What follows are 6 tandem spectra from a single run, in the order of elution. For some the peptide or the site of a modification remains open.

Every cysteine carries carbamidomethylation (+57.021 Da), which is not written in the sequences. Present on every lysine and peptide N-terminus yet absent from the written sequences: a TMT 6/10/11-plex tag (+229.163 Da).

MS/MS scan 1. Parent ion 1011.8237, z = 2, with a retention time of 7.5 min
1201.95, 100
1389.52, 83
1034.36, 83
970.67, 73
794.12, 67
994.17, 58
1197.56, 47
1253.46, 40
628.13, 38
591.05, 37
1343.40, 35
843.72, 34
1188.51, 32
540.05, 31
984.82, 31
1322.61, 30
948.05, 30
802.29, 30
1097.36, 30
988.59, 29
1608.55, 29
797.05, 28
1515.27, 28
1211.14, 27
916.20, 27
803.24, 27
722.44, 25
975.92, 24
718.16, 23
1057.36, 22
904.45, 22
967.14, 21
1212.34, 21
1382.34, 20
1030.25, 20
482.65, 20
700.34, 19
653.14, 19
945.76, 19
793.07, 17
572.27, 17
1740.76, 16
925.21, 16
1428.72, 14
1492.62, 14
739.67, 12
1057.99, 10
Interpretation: unknown

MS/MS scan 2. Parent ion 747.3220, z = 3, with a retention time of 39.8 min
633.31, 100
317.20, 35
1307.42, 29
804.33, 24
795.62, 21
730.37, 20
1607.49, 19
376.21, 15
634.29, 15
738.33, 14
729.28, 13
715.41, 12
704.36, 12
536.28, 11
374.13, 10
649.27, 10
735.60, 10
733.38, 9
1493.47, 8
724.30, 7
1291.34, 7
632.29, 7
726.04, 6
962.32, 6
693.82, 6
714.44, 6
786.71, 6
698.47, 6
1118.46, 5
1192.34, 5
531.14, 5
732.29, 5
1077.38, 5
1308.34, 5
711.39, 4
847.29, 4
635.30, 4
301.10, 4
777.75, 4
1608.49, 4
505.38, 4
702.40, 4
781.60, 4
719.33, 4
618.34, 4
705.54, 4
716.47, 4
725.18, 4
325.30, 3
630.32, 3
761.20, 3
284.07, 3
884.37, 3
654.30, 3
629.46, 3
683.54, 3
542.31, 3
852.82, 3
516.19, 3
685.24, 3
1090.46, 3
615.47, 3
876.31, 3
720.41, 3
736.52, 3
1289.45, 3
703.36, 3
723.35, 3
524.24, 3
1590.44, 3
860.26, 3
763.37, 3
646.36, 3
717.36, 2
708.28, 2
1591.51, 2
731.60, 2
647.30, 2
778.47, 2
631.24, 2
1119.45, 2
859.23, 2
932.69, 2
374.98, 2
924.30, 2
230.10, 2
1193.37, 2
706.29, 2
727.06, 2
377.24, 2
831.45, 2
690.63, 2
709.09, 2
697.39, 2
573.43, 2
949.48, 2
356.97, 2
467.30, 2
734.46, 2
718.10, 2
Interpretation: not identified

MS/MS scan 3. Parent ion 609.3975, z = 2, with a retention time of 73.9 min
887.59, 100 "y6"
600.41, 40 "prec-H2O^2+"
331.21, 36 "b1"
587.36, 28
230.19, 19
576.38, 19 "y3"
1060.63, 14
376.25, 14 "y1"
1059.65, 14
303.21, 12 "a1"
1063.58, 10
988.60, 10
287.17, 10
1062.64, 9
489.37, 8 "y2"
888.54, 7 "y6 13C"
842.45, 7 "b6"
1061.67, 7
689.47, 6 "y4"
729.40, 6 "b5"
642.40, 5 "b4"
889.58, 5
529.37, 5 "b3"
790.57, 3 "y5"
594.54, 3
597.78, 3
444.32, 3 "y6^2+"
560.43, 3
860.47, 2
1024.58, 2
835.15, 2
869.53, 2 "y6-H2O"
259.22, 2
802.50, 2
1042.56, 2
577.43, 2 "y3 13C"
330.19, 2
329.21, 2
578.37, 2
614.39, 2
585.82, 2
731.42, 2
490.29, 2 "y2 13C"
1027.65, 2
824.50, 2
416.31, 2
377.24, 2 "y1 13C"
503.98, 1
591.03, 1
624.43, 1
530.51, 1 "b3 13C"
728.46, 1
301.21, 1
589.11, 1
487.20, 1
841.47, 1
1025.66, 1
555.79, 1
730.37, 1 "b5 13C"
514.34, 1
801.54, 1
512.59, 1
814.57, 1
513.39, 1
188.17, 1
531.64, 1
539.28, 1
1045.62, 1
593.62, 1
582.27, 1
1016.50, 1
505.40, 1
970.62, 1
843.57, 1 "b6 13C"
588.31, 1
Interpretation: TPTLSLK 85%; or TPTISLK 5%
The sequence fits with Ile and with Leu.
Formula: C50[13C]8H102N10[15N]2O15 | Cleavages seen: 6 of 6 | Order not fixed by the main ion series: none

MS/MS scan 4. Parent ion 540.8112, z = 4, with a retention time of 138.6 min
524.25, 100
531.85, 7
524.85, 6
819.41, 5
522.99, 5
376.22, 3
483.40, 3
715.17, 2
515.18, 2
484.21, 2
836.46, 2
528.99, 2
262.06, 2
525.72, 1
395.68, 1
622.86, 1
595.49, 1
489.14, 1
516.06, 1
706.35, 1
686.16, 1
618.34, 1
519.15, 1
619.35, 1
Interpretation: unidentified

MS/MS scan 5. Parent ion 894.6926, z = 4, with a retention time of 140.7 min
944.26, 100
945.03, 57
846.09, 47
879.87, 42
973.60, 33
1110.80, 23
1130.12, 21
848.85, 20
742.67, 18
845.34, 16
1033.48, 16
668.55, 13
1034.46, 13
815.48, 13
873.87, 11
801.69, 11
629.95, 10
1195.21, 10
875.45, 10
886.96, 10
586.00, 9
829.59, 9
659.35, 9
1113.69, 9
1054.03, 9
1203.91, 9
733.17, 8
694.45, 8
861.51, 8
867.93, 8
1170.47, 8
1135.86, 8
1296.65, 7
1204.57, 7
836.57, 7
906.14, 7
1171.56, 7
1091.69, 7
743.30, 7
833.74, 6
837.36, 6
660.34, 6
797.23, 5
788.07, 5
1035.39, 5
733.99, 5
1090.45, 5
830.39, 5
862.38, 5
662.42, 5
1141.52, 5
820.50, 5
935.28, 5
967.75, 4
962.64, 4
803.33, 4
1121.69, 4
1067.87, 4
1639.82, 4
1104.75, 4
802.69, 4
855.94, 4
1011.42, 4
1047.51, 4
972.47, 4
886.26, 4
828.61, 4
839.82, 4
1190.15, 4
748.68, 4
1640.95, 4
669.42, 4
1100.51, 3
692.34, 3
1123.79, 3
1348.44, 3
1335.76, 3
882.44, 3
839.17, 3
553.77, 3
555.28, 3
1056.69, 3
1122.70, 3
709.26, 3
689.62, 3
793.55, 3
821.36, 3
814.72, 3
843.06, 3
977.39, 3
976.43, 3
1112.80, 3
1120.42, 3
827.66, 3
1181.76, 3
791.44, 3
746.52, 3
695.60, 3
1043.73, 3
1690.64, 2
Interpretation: not identified

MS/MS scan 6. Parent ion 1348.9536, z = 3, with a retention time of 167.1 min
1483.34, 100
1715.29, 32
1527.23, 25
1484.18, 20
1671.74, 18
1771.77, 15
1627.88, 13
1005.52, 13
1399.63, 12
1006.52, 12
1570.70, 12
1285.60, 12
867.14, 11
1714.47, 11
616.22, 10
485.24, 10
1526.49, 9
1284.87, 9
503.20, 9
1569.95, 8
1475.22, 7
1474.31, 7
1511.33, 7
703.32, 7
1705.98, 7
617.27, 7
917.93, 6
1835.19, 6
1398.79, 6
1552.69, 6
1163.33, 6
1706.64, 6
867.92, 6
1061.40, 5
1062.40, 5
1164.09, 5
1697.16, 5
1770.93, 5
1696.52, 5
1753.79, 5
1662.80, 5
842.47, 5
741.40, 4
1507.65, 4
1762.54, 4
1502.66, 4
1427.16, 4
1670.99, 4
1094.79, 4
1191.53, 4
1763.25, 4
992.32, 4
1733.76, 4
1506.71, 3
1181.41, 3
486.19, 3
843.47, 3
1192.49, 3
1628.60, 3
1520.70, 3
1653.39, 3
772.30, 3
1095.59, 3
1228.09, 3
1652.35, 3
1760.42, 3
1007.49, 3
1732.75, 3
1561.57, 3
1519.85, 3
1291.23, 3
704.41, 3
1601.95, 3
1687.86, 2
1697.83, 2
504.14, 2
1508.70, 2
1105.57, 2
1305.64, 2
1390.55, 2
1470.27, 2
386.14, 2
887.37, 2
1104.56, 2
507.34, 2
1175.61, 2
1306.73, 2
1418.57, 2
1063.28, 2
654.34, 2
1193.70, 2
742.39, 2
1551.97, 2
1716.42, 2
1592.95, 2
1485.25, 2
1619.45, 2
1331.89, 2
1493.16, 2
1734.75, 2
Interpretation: no confident match

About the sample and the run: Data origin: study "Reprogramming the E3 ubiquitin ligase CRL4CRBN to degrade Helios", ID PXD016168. The sample was taken from Homo sapiens. Recorded for this sample: run type: fraction series; strain: Jurkat; material: cells; health: T-cell acute lymphoblastic leukemia cell line; time: 4 hours; tmt channels: vehicle (DMSO) x3, ALV1 1 µM, ALV2 1 µM; fraction: 1. The protease here was trypsin. Acquired on Orbitrap Fusion Lumos with CID. Fragment m/z values are accurate only to about 0.5.